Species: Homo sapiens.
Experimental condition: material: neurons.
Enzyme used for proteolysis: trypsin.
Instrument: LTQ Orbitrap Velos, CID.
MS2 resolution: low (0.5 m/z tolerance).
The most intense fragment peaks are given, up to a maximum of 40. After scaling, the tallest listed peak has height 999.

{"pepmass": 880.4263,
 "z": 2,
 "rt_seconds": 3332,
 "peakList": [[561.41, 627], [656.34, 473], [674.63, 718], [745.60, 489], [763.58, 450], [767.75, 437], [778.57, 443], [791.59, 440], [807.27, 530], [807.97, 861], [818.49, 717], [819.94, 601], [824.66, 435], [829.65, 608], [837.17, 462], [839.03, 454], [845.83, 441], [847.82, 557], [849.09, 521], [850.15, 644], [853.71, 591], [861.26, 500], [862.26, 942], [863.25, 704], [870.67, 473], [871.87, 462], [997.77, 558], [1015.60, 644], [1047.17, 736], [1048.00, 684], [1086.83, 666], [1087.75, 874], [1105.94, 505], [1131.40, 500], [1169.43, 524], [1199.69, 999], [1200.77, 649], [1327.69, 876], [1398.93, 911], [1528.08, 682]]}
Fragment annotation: 561.41 [y6] | 674.63 [y7 +L] | 745.60 [y8 +A] | 1087.75 [y11 +RAD] | 829.65 [b7] | 1015.60 [b9 +AD] | 1086.83 [b10 +A] | 1199.69 [b11 +L] | 1327.69 [b12 +Q] | 1398.93 [b13 +A] | 1200.77 [b11 isotope]
Assignment: LSELDDRADALQAGASQ
Estimated probability: 99%
Other possibilities: none close
Mods: none | Chemical formula: C71H118N22O30 | Calculated monoisotopic mass: 1758.8384 Da | Mass error: -0.2 ppm | Explained intensity: 33% | Observed mass: 1758.838 Da | Cleavage: one end was not made by the enzyme | Stretches of unproven order: L1-D6, A8-D9, G14-Q17